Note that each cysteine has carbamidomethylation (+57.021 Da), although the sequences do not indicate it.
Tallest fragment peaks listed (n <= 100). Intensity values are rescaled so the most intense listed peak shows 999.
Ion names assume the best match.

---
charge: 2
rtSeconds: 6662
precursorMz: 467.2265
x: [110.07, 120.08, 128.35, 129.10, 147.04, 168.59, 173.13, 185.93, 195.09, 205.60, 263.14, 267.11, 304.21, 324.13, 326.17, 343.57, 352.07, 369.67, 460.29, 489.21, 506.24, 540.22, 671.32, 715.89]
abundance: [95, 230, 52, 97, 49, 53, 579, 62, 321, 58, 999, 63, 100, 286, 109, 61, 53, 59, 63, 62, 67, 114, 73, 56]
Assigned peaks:
263.14,y2 +PF
195.09,b2 +GH
324.13,b3 +E
671.32,b6 +FSI
540.22,b5-H2O
267.11,internal HE
110.07,H immonium
120.08,F immonium
Peptide: GHEFSIPF
P(correct): 0.45
Observed mass: 932.438 Da

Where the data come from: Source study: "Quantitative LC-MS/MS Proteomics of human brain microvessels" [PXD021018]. The biological source of the sample is Homo sapiens. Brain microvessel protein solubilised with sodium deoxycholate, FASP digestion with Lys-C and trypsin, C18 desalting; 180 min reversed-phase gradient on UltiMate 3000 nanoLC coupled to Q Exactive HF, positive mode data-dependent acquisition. Sample details: material: brain microvessels; extract: tryptic peptides (FASP). The protein sample was treated with trypsin for digestion. The instrument in this experiment was Q Exactive HF; ions were fragmented by HCD.